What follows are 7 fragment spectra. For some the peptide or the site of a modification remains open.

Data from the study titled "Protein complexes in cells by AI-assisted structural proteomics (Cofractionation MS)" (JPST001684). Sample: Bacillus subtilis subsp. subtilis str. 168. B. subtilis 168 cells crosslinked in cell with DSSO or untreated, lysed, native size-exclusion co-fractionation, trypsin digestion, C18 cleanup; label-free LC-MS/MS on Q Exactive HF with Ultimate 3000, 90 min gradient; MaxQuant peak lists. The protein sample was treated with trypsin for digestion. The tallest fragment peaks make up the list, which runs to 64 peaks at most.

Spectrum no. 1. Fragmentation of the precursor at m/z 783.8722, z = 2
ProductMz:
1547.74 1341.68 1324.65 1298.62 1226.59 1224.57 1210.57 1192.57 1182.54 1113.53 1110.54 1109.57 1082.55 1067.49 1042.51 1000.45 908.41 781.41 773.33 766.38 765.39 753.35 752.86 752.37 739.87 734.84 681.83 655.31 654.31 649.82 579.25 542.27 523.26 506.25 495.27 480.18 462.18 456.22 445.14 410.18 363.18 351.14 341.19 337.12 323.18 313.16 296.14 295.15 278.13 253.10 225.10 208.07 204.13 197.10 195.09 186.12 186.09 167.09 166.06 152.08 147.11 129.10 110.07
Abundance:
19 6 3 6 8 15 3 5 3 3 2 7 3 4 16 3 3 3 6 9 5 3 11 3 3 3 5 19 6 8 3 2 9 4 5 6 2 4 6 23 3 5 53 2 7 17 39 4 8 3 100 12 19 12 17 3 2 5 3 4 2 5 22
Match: SHANIGTIGHVDHGK plus an aluminium ion in place of three protons (+23.958 Da), site not determined - 0.90
Matched peaks:
* 110.07 = H immonium
* 129.10 = y1-H2O
* 147.11 = y1
* 167.09 = int. GH-CO
* 186.09 = int. AN
* 186.12 = y2-H2O
* 195.09 = int. GH
* 197.10 = a2
* 204.13 = y2
* 225.10 = b2
* 278.13 = b3-H2O
* 296.14 = b3
* 323.18 = y3-H2O
* 341.19 = y3
* 410.18 = b4
* 480.18 = y4
* 495.27 = a5
* 523.26 = b5
* 579.25 = y5

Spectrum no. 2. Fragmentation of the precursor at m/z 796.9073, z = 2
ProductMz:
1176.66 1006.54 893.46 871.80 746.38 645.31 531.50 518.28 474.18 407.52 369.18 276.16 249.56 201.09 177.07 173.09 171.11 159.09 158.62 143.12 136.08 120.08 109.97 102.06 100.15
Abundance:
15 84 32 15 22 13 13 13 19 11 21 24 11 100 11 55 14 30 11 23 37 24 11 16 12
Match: none found

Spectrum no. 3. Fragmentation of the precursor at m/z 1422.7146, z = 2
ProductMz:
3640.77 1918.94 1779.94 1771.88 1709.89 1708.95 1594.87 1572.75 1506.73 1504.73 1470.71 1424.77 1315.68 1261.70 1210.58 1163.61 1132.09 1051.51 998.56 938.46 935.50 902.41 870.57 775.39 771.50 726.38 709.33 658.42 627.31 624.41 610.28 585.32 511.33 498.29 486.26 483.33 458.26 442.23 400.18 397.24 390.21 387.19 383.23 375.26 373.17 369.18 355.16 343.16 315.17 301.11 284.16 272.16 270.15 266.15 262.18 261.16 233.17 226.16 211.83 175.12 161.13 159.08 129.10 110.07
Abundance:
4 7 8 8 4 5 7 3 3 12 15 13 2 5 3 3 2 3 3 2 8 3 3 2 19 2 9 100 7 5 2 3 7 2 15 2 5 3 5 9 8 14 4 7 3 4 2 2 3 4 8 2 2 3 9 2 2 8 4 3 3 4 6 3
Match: none found

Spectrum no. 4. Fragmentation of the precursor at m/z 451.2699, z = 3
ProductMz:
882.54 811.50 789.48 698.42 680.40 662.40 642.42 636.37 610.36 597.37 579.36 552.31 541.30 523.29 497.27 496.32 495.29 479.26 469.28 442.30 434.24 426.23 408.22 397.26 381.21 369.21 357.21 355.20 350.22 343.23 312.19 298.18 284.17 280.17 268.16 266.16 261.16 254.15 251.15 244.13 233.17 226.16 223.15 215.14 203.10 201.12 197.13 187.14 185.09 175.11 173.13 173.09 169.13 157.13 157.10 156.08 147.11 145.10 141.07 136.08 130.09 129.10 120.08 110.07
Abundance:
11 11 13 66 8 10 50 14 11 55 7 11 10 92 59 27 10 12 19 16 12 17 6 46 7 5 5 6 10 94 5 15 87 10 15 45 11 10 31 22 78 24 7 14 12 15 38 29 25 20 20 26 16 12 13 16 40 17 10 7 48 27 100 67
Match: T[-18.0106]TLTAAITTVLHK - 0.30; else TT[-18.0106]LTAAITTVLHK - 0.30; else TTLT[-18.0106]AAITTVLHK - 0.25
Matched peaks for the leading candidate:
* 110.07 = H immonium
* 129.10 = y1-H2O
* 130.09 = y1-NH3
* 147.11 = y1
* 157.10 = a2
* 185.09 = b2
* 244.13 = int. TAA
* 266.16 = y2-H2O
* 280.17 = b3-H2O
* 284.17 = y2
* 298.18 = b3
* 350.22 = int. VLH
* 357.21 = int. LTAA
* 381.21 = b4-H2O
* 397.26 = y3
* 496.32 = y4
* 523.29 = b6-H2O
* 541.30 = b6
* 579.36 = y5-H2O
* 597.37 = y5
* 636.37 = b7-H2O
* 698.42 = y6
* 811.50 = y7
* 882.54 = y8

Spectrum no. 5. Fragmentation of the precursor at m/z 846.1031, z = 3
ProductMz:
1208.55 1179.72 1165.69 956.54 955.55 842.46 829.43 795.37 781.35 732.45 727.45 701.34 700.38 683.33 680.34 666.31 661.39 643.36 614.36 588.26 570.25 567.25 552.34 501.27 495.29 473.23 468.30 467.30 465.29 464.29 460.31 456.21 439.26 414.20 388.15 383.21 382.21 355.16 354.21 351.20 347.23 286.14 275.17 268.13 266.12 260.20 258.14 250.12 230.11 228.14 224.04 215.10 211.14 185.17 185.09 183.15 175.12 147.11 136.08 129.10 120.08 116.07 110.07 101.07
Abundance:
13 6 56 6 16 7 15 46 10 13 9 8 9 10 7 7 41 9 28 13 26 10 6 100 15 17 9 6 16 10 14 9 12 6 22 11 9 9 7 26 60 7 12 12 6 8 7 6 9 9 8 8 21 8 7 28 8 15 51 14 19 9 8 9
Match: GAHSAE[+14.0157]IDPSTQYPIIDLLPEQK - 0.85; else other - 0.15
Modified residues: methylation on E6
Theoretical neutral mass: 2535.2857 Da
Matched peaks:
* 101.07 = a2
* 110.07 = H immonium
* 129.10 = y1-H2O
* 136.08 = Y immonium
* 147.11 = y1
* 258.14 = y2-NH3
* 266.12 = b3
* 268.13 = int. PST-H2O
* 275.17 = y2
* 286.14 = int. PST
* 355.16 = int. PEQ
* 414.20 = int. PSTQ
* 439.26 = int. PIID
* 501.27 = y4
* 552.34 = int. PIIDL
* 567.25 = b6
* 614.36 = y5
* 680.34 = b7
* 727.45 = y6
* 795.37 = b8
* 842.46 = y7
* 955.55 = y8
* 1165.69 = y10
* 1208.55 = b12

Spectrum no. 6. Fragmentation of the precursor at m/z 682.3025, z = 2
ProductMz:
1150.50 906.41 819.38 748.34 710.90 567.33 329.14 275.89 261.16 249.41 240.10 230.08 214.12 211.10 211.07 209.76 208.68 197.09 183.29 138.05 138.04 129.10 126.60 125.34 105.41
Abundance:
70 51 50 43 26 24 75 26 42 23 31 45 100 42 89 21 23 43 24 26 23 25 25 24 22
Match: VNDESASE[+14.0157]QENK - 0.45; else VNDESASEQE[+14.0157]NK - 0.45
Matched peaks for the leading candidate:
* 129.10 = y1-H2O
* 197.09 = b2-NH3
* 214.12 = b2
* 230.08 = int. ND
* 261.16 = y2
* 329.14 = b3
* 748.34 = y6
* 819.38 = y7
* 906.41 = y8
* 1150.50 = y10

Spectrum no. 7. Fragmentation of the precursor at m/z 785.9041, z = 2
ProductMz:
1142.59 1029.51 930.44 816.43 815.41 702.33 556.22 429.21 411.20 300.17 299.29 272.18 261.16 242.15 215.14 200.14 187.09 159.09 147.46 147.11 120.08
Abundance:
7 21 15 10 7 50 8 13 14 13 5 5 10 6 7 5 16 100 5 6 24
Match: ELWLVDIPE[+14.0157]GEEK - 0.30; else ELWLVDIPEGE[+14.0157]EK - 0.30; else ELWLVDIPEGEE[+14.0157]K - 0.30
Matched peaks for the leading candidate:
* 147.11 = y1
* 159.09 = W immonium
* 215.14 = a2
* 272.18 = int. LW-CO
* 300.17 = int. LW
* 411.20 = b3-H2O
* 429.21 = b3
* 556.22 = int. PE[+14.0157]GEE
* 702.33 = y6
* 815.41 = y7
* 930.44 = y8
* 1029.51 = y9
* 1142.59 = y10